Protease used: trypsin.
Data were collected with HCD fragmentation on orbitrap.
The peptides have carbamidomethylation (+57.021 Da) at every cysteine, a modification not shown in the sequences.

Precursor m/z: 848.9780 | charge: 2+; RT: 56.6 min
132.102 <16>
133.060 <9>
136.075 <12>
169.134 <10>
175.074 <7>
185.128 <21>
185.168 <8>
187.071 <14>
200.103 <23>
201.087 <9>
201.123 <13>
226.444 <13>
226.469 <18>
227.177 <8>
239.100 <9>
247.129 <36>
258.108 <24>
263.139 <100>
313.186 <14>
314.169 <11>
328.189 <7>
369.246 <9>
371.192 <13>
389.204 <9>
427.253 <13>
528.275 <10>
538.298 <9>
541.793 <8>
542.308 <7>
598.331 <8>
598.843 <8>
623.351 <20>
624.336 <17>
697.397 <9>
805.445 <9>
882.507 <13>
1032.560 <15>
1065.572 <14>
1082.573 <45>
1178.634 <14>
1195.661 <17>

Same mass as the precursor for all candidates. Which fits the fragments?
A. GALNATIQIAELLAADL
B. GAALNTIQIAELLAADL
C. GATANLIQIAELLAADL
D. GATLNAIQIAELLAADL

B
Matched b and y fragment ions: 7 for A, 9 for B, 7 for C and 7 for D.

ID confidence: firm, 99%
Ions assigned:
1082.573: b11
247.129: y2
258.108: internal AAD
200.103: b3
185.128: internal AL
623.351: b7-H2O
1195.661: b12
624.336: b7-NH3
132.102: y1
1178.634: b12-NH3
1065.572: b11-NH3
187.071: internal AD
313.186: b4
427.253: internal IAEL
371.192: y4-H2O
882.507: b9
314.169: internal IAE
528.275: b6
369.246: internal LLAA
389.204: y4
201.087: internal AE
227.177: internal LL